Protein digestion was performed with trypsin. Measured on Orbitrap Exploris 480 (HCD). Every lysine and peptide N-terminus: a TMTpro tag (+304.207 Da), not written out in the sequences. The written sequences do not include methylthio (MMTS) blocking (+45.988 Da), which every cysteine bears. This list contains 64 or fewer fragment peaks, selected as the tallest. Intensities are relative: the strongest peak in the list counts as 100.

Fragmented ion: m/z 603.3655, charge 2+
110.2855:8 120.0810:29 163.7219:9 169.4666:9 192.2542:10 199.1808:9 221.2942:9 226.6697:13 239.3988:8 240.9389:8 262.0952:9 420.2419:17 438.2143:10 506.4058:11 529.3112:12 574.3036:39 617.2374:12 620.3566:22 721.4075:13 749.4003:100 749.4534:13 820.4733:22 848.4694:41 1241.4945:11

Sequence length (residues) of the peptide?
Residue count: 8.

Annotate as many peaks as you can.
mz,ion
420.24,b(1)
620.36,b(3)
749.40,b(4)
848.47,b(5)
721.41,a(4)
820.47,a(5)

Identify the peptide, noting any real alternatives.
DVTEVLIL
Match probability: 0.90

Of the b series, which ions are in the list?
b1, b3, b4 and b5.